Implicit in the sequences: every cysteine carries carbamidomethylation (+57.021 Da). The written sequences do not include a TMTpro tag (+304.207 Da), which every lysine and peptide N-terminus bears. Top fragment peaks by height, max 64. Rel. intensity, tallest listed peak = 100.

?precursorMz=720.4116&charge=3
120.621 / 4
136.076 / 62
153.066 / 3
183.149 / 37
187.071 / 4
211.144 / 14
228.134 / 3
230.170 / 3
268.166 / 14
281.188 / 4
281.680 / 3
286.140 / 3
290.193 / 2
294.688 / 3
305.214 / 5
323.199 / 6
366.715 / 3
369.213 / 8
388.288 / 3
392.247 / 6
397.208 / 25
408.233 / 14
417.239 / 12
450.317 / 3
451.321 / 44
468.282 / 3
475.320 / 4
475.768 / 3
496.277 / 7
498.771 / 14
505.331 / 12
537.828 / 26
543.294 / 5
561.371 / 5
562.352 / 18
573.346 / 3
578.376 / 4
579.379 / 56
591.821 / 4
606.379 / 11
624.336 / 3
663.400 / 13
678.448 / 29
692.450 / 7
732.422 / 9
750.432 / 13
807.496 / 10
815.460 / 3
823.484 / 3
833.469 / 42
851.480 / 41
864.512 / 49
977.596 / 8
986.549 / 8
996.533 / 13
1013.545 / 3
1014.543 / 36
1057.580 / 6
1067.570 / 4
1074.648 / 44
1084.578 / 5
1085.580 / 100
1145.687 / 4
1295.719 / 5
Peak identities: 136.076 [Imm-Y]; 183.149 [PI-CO internal]; 187.071 [GE internal]; 211.144 [PI internal]; 228.134 [VQ internal]; 268.166 [PIG internal]; 281.680 [y2-NH3^2]; 286.140 [GEV internal]; 290.193 [y2^2]; 305.214 [tag ion]; 392.247 [b1]; 397.208 [PIGE internal]; 451.321 [y1]; 496.277 [PIGEV internal]; 505.331 [b2]; 537.828 [y7^2]; 561.371 [y2-H2O]; 562.352 [y2-NH3]; 573.346 [y8^2]; 579.379 [y2]; 606.379 [b3]; 624.336 [PIGEVQ internal]; 663.400 [b4]; 678.448 [y3]; 732.422 [b5-H2O]; 750.432 [b5]; 807.496 [y4]; 823.484 [a6]; 833.469 [b6-H2O]; 851.480 [b6]; 864.512 [y5]; 977.596 [y6]; 986.549 [a7]; 996.533 [b7-H2O]; 1014.543 [b7]; 1057.580 [a8]; 1067.570 [b8-H2O]; 1074.648 [y7]; 1085.580 [b8]; 1145.687 [y8]; 1295.719 [b10]
Possible sequences:
  SITGSTYAPIGEVQK, probability 0.99
PTMs: only the fixed ones
Elemental formula: C84[13C]14H161N19[15N]4O30
Theoretical neutral mass: 2158.2131 Da
Source protein: Sarcoplasmic/endoplasmic reticulum calcium ATPase 2 (Atp2a2, O55143)
Protein positions: 383-397
Protein's organism: Mus musculus
Observed mass: 2158.213 Da
Termini: one end was not made by the enzyme
Residues whose order the peaks leave open: none

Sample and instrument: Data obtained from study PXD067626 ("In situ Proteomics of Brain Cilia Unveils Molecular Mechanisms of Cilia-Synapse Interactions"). Organism(s): Mus musculus. Sample conditions: extract: streptavidin-enriched biotinylated proteins; fraction: fraction 7. Protease for the digest: trypsin. Peptide fragmentation: HCD.